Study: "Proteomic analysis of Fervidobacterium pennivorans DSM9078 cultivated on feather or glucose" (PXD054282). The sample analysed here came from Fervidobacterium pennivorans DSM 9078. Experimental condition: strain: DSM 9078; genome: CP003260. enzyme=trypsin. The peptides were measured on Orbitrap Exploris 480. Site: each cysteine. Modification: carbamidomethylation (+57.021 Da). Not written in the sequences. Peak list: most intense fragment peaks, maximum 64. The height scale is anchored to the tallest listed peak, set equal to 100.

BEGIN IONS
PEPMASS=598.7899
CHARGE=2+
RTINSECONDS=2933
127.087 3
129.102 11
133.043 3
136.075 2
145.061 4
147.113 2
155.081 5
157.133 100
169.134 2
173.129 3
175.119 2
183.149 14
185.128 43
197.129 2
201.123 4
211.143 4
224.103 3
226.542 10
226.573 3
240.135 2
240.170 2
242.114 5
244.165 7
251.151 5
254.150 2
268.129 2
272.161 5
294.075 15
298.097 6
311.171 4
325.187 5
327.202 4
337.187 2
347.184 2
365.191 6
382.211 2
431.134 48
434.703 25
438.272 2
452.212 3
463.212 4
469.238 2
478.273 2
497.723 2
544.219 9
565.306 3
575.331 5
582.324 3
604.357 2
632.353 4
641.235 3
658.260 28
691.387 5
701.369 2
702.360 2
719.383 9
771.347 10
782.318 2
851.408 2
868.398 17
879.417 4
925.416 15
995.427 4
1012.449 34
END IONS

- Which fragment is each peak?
  - a2, 157.133
- y3, 431.134
- b2, 185.128
- y9, 1012.449
- y5, 658.260
- y7++, 434.703
- y7, 868.398
- y2, 294.075
- y8, 925.416
- internal PI-CO, 183.149
- y6, 771.347
- y4, 544.219
- a3, 244.165
- internal HC, 298.097
- internal NIH, 365.191
- internal IH, 251.151
- internal GP, 155.081
- internal PINIH, 575.331
- internal SGP, 242.114
- internal PIN, 325.187
- b3, 272.161
- y8++, 463.212
- b4-H2O, 311.171
- y9-NH3, 995.427
- internal LS, 201.123
- internal SG, 145.061
- internal PI, 211.143
- internal GP-CO, 127.087
- internal LS-CO, 173.129
- internal SGP-H2O, 224.103
- imm. C(cam), 133.043
- y5-NH3, 641.235
- y9-H2O++, 497.723
- b3-H2O, 254.150
- internal PINI, 438.272
- internal GPIN, 382.211

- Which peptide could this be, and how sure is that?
  ALSGPINIHCD
Estimated confidence: confident, 99%
Next best: none found

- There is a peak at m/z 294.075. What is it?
  m/z 294.075 = y2; the last 2 residues (CD), charge 1+.

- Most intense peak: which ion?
  The peak at m/z 157.133 is a2: the first 2 residues (AL), charge 1+, minus CO.